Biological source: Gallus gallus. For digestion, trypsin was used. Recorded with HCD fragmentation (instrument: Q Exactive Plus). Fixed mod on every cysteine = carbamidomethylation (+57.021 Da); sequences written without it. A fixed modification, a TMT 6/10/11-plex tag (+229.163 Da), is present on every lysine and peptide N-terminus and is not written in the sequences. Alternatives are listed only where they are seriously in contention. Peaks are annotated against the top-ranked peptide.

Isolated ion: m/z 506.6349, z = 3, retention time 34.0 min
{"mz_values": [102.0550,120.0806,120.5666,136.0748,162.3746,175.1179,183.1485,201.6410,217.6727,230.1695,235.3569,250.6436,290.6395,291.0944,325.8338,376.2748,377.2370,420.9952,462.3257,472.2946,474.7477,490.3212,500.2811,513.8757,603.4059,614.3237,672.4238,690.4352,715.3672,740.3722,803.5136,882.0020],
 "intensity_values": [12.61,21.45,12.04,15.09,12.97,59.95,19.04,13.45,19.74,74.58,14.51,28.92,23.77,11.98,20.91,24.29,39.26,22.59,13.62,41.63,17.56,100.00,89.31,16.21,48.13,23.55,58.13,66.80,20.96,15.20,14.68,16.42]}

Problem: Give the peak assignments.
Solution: [(175.1179, "y1"), (500.2811, "y4"), (250.6436, "y4^2"), (614.3237, "y5"), (715.3672, "y6"), (377.2370, "b1"), (490.3212, "b2"), (603.4059, "b3"), (690.4352, "b4"), (803.5136, "b5"), (672.4238, "b4-H2O"), (462.3257, "a2"), (120.0806, "imm(F)"), (230.1695, "intact tag")]

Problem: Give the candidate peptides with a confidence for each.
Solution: FLISLTNPLDR [almost certain]

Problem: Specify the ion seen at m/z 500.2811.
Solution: The peak at m/z 500.2811 belongs to y4, i.e. the last 4 residues (PLDR), charge 1+.